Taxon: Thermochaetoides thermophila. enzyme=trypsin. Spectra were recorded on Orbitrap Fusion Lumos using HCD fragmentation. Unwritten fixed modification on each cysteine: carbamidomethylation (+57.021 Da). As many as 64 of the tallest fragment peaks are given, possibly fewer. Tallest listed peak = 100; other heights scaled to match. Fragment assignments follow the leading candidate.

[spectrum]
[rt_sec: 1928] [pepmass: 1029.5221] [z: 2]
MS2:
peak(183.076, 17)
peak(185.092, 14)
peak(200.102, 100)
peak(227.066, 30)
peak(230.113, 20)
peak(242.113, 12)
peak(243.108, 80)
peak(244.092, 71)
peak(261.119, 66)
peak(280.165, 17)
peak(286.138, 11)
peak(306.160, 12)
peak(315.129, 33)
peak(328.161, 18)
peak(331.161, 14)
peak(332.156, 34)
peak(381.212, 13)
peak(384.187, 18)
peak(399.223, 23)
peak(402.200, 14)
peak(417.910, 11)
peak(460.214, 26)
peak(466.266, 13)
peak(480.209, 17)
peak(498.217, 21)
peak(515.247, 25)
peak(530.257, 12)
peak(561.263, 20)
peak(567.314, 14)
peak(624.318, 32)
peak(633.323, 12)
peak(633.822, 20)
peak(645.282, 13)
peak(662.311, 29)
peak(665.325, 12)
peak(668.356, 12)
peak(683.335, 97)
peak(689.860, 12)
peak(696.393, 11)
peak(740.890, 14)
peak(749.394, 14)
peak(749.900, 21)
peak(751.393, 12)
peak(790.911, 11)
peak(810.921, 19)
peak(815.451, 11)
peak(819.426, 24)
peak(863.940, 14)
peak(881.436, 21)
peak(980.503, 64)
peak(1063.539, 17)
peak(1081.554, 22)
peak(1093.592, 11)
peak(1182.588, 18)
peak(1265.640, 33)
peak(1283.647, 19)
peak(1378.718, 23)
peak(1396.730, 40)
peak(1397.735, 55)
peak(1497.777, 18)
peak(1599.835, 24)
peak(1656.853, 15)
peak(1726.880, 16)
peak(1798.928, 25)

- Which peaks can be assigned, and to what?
  261.119 (y2), 332.156 (y3), 460.214 (y5), 561.263 (y6), 662.311 (y7), 515.247 (b4), 683.335 (b6), 881.436 (b8), 980.503 (b9), 1081.554 (b10), 1182.588 (b11), 1283.647 (b12), 1396.730 (b13), 1497.777 (b14), 749.394 (b14(2+)), 1726.880 (b17), 863.940 (b17(2+)), 243.108 (y2-H2O), 244.092 (y2-NH3), 315.129 (y3-NH3), 645.282 (y7-NH3), 498.217 (b4-NH3), 665.325 (b6-H2O), 1063.539 (b10-H2O), 1265.640 (b12-H2O), 633.323 (b12-H2O(2+)), 1378.718 (b13-H2O), 689.860 (b13-H2O(2+)), 790.911 (b15-H2O(2+)), 819.426 (b16-H2O(2+)), 200.102 (int(AQ)), 230.113 (int(TGA)), 328.161 (int(GAAQ)), 331.161 (int(TTGA)), 399.223 (int(PTVT)), 466.266 (int(PAPTV)), 567.314 (int(PAPTVT)), 749.900 (b14(2+) M+1), 1397.735 (b13 M+1)

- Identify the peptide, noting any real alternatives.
  1. KEEQPAPTVTTTITTGAAQN (near certain, 99%)

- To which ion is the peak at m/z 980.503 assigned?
  The ion b9 gives the peak at m/z 980.503; it corresponds to the first 9 residues (KEEQPAPTV), charge 1+.

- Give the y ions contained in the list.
  y2, y3, y5, y6 and y7.

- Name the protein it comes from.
  Uncharacterized protein (CTHT_0021640, G0S3L0, Chaetomium thermophilum), residues 149 to 168.

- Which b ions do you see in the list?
  b4, b6, b8, b9, b10, b11, b12, b13, b14 and b17.